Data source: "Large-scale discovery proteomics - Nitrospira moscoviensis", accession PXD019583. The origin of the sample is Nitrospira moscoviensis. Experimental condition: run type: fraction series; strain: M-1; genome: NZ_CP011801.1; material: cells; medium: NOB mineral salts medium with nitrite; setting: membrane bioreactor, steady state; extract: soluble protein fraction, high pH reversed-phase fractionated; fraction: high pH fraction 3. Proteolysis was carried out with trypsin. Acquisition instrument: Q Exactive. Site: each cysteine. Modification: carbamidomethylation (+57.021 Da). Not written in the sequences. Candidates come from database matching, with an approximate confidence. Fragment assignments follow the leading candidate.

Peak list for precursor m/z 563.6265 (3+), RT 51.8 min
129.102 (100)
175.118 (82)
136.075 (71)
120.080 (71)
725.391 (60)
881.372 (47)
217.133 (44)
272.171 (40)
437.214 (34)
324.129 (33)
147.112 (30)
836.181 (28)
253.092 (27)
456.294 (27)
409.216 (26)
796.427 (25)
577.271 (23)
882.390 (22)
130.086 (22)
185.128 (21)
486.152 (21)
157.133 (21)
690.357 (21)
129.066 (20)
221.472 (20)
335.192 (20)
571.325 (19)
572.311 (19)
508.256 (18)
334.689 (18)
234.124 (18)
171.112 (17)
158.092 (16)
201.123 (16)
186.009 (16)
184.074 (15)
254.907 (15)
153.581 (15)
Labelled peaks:
- 158.092: y1-NH3
- 175.118: y1
- 253.092: b2
- 272.171: y2
- 324.129: b3
- 334.689: y6 2+
- 409.216: a4
- 437.214: b4
- 456.294: y4
- 577.271: b6-H2O
- 690.357: b7-H2O
- 725.391: y7
- 796.427: y8
Interpretation: DHAIASLGQAGPDAIPR
Estimated probability: 99%
Modifications: none
Chemical formula: C72H117N23O24
Calculated monoisotopic mass: 1687.8642 Da
Mass error: -3.9 ppm
Share of listed intensity explained: 37%
Bonds covered: 9 of 16
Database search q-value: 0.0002
Protein match: HEAT repeat domain-containing protein (NITMOv2_4496, A0A0K2GIV2)
Residues: 26-42
Protein's organism: Nitrospira moscoviensis
Residues whose order the peaks leave open: D1-H2, A5-Q9, P12-D13, A14-I15